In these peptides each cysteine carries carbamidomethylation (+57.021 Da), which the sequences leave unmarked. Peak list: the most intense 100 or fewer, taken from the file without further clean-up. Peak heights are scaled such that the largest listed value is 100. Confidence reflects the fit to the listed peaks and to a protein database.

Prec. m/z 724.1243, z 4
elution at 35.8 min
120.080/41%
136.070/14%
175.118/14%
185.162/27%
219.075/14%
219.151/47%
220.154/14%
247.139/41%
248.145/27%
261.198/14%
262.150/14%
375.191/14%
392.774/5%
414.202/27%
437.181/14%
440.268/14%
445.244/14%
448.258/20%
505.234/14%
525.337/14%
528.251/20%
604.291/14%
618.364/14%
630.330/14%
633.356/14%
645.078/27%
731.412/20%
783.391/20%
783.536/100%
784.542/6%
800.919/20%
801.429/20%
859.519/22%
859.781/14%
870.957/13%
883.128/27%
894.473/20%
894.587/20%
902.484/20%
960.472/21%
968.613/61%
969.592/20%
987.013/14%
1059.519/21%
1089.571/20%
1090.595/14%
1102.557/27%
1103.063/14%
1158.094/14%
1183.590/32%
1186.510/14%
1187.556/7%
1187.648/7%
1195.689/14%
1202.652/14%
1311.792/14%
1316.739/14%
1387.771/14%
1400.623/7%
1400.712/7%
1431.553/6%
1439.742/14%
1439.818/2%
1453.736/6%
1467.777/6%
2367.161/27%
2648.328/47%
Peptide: FVAPLYTEWADGEVKKVNDLLNESR (prob. 90%)
Modified residues: none; Precursor error: +0.8 ppm; Matched intensity: 21%; Cleavages seen: 9 of 24; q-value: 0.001; Precursor neutral mass: 2892.468 Da
Annotation:
120.08 → F immonium
175.12 → y1
219.15 → a2
220.15 → a2 13C
262.15 → y2
445.24 → int APLY
505.23 → y4
731.41 → y6
883.13 → y23^3
960.47 → y8
987.01 → y17^2
1183.59 → y20^2
1187.65 → y10

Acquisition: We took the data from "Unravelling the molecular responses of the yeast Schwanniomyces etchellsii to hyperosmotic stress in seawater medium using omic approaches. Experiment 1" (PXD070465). Recorded for this sample: organism: Schwanniomyces etchellsii; strain: CECT 11406; material: yeast cells. Digestion was done with trypsin. Instrument | TripleTOF 6600+.